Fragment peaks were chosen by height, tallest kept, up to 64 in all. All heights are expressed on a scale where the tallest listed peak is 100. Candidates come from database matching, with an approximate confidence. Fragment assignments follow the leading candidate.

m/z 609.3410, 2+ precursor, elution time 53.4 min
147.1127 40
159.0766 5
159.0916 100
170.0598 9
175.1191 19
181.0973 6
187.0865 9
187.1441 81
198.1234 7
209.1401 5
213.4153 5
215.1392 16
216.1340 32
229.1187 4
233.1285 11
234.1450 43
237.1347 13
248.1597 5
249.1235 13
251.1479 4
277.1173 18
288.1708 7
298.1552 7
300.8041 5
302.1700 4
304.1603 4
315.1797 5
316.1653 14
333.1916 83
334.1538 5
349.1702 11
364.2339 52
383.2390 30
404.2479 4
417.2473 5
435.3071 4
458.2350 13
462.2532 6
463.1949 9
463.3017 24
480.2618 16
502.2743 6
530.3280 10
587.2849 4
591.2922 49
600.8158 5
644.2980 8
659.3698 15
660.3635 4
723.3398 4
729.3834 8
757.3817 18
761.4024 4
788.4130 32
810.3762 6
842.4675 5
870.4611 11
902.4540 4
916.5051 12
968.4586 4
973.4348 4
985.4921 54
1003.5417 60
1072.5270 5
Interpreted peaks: 175.12 -> y1+, 304.16 -> y2+, 417.25 -> y3+, 530.33 -> y4+, 659.37 -> y5+, 788.41 -> y6+, 916.51 -> y7+, 1003.54 -> y8+, 502.27 -> y8++, 215.14 -> b2+, 302.17 -> b3+, 187.14 -> a2+
Plausible peptides:
- TISKEEILER	0.99
Elemental formula: C52H92N14O19 | Explained intensity: 24% | Cleavages seen: 8 of 9 | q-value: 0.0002 | Species: Rattus norvegicus | Neutral mass: 1216.667 Da | Order not shown by the fragments: T1-I2
Likely co-fragmented peptide: RSVDEGLLDSK, charge 2, m/z 609.82; its peaks: 147.11 -> y1+, 234.15 -> y2+, 349.17 -> y3+, 458.24 -> b4+, 462.25 -> y4+, 644.30 -> b6+, 757.38 -> b7+, 761.40 -> y7+, 870.46 -> b8+, 985.49 -> b9+, 1072.53 -> b10+

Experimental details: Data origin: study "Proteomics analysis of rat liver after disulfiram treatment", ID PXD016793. The biological source of the sample is Rattus norvegicus. Conditions of this sample: strain: Sprague-Dawley; material: liver; treatment: none (standard diet alone); dose: 0 mg/kg body weight; medium: standard diet; time: 12 weeks. The digestion used trypsin. MS2 spectra: HCD, acquired on Q Exactive.